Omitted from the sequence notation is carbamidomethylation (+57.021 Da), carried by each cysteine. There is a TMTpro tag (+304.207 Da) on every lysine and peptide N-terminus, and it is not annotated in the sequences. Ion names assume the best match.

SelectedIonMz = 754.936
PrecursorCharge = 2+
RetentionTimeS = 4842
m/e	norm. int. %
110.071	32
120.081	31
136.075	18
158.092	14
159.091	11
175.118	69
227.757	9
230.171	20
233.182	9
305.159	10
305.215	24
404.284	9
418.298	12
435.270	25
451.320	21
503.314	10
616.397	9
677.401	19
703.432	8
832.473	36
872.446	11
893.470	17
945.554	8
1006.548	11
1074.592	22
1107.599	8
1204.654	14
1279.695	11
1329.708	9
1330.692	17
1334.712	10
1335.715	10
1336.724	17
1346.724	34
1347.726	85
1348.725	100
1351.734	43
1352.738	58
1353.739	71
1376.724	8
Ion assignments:
* 175.118 = y1 +R
* 435.270 = y3 +LF
* 677.401 = y5 +IE
* 893.470 = y7 +SE
* 1006.548 = y8 +L
* 1107.599 = y9 +T
* 503.314 = b2 +PT
* 616.397 = b3 +L
* 703.432 = b4 +S
* 832.473 = b5 +E
* 945.554 = b6 +I
* 1074.592 = b7 +E
* 158.092 = y1-NH3
* 305.159 = y2-NH3
* 120.081 = Imm-F
* 305.215 = whole tag
Peptide call: PTLSEIELFR
Conf.: 0.99
Modified residues: only the fixed ones
Calculated mass: 1507.8571 Da
Matched intensity: 33%
Bond coverage: 8 of 9
From protein: U5 small nuclear ribonucleoprotein 200 kDa helicase (SNRNP200, O75643)
Position in protein: 1007-1016
Organism: Homo sapiens

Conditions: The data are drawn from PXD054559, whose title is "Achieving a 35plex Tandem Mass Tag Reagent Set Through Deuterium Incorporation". Organism(s): Homo sapiens. Enzymatic digestion was performed using trypsin. The technique used to fragment the peptides was HCD.